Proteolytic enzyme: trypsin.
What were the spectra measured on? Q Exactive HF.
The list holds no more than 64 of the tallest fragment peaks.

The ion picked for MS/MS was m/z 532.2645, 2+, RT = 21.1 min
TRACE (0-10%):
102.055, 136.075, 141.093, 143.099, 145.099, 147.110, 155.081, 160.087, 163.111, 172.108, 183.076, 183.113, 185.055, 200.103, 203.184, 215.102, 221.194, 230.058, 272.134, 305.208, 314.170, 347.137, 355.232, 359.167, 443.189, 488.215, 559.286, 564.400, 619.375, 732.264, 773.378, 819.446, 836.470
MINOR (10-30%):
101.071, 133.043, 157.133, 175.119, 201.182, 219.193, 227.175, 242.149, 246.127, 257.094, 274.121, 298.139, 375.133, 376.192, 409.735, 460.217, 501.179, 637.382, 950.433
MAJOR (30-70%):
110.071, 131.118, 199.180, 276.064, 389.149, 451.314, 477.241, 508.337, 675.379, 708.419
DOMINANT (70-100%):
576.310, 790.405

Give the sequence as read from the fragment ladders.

The uncharged mass of the precursor at m/z 532.2645 (2+) is 1062.514 Da.

y series, C-terminal end first, starting from the mass of water plus a proton (19.018):
y1 175.119: +156.101 = R
y3 376.192: +201.073 = a mass that would fit N + S
y4 477.241: +101.049 = T
y5 576.310: +99.069 = V
y6 675.379: +99.069 = V
y7 790.405: +115.026 = D
y8 950.433: +160.028 = C(+57.02)
Between the last y ion and the whole peptide (MH+): 113.09 = L/I

We read the b series from the N-terminus, starting from a proton (1.007):
b2 274.121: +273.114 = a mass that would fit C(+57.02) + L/I, or S + W
b3 389.149: +115.028 = D
b4 488.215: +99.066 = V

That gives LC[+57.0215]DVVT[201.073]R; these steps do not settle the rest. I and L are not distinguished.

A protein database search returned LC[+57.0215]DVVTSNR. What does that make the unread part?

201.073 Da is SN, whose residues add up to 201.075.
Peptide mass: 1062.513 Da (calculated).

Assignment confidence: 99%
Fragment annotation: {"C(cam) immonium": 133.043, "y1": 175.119, "internal DV": 215.102, "a2": 246.127, "y2-17": 272.134, "b2": 274.121, "internal C[+57.0215]D": 276.064, "internal DVV": 314.170, "y3-17": 359.167, "internal C[+57.0215]DV": 375.133, "y3": 376.192, "b3": 389.149, "y4-17": 460.217, "y4": 477.241, "b4": 488.215, "y5-17": 559.286, "y5": 576.310, "y6": 675.379, "y7-17": 773.378, "y7": 790.405, "y8": 950.433}